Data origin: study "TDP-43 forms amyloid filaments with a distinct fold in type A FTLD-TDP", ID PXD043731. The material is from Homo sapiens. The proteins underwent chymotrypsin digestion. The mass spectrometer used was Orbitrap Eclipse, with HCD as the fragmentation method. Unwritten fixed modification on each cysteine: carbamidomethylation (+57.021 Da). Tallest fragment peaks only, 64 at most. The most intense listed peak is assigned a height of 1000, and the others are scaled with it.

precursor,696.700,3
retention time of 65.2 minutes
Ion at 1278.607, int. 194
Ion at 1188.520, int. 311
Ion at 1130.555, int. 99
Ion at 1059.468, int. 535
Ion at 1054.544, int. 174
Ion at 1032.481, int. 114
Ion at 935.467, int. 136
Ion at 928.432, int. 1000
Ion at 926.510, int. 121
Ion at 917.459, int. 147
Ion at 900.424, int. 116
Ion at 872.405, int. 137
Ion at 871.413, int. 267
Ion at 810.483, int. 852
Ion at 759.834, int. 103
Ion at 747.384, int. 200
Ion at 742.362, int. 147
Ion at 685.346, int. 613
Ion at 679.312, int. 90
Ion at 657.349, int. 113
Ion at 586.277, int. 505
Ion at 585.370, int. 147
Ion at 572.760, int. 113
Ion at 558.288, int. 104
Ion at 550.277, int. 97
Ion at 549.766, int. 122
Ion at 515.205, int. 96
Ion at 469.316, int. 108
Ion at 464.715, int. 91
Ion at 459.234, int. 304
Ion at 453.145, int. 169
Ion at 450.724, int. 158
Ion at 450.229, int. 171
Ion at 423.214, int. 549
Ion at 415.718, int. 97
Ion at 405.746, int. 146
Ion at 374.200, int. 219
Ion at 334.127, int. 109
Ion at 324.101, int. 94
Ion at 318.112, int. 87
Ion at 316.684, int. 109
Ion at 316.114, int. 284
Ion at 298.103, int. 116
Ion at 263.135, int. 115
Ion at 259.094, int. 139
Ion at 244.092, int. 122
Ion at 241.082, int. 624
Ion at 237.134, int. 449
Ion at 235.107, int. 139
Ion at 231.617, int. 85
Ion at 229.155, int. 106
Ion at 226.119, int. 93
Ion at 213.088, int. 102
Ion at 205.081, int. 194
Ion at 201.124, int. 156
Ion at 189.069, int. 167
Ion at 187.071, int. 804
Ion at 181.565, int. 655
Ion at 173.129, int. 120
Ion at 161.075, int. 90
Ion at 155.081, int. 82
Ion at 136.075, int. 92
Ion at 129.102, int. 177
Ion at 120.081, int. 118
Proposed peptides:
#1 ARHGPLDTSVEDPQLRSPL, probable, 90%
Modifications: none | Explained intensity: 20% | Bond coverage: 7 of 18 | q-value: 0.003 | Source protein: Arf-GAP with GTPase, ANK repeat and PH domain-containing protein 2 (AGAP2, Q99490) | Location: 1077-1095 | Taxon: Homo sapiens | Peptide ends: one end was not made by the enzyme | Residues the ladder does not order: A1-L6, T8-S9, E11-D12, P13-Q14, L15-S17, P18-L19
Annotated peaks: {"y2": 229.155, "b6²⁺": 316.684, "b7²⁺": 374.200, "y7²⁺": 405.746, "b8-H2O²⁺": 415.718, "b9-H2O²⁺": 459.234, "y5": 585.370, "b7": 747.384, "y7": 810.483, "b9-H2O": 917.459, "b9": 935.467, "y9": 1054.544, "b12": 1278.607}